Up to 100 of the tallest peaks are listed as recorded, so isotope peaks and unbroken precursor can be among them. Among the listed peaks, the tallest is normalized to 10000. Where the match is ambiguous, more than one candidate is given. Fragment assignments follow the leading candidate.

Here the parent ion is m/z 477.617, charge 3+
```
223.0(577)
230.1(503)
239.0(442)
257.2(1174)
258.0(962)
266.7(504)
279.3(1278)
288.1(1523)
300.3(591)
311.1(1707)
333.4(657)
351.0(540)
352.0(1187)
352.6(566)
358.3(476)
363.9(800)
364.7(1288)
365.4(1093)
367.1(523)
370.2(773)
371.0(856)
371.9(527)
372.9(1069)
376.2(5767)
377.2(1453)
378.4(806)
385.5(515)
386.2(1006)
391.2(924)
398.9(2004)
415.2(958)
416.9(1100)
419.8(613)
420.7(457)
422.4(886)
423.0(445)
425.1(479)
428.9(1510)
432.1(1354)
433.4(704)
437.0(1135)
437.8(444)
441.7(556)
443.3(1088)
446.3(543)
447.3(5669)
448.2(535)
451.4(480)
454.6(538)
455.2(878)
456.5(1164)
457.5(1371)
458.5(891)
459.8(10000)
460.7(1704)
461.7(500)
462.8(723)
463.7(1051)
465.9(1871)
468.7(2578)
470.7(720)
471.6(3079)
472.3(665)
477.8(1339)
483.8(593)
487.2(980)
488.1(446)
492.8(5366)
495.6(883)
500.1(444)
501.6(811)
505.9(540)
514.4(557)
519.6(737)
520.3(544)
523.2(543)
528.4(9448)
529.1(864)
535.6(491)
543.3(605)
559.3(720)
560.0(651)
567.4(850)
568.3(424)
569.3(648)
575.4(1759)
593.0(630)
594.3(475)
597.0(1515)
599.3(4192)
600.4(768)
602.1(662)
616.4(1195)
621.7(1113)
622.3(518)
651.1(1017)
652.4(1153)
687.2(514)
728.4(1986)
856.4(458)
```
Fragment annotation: {"376.2": "y1", "447.3": "y2", "575.4": "y3", "288.1": "y3++", "416.9": "y5++", "599.3": "b4", "728.4": "b5", "364.7": "b5++", "856.4": "b6", "428.9": "b6++", "492.8": "b7++", "528.4": "b8++", "472.3": "a3", "471.6": "prec-H2O+++", "377.2": "y1 13C", "448.2": "y2 13C", "600.4": "b4 13C"}
Plausible peptides:
1. (+229.16)-AQAVEQQAK(+229.16) 0.99
PTMs: a TMT 6/10/11-plex tag on the N-terminus and a TMT 6/10/11-plex tag on K9; Chemical formula: C56[13C]8H109N15[15N]2O19; Bond coverage: 5 of 8; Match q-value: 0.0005; Observed mass: 1429.829 Da; Order taken from the database: A1-V4

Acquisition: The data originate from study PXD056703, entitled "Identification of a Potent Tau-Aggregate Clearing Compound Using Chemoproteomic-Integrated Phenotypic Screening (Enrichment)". Sample species: Homo sapiens. The protease here was trypsin. Tandem mass spectra were obtained on Orbitrap Fusion Lumos by means of CID fragmentation. Low-resolution MS/MS; allow 0.5 m/z on fragment masses.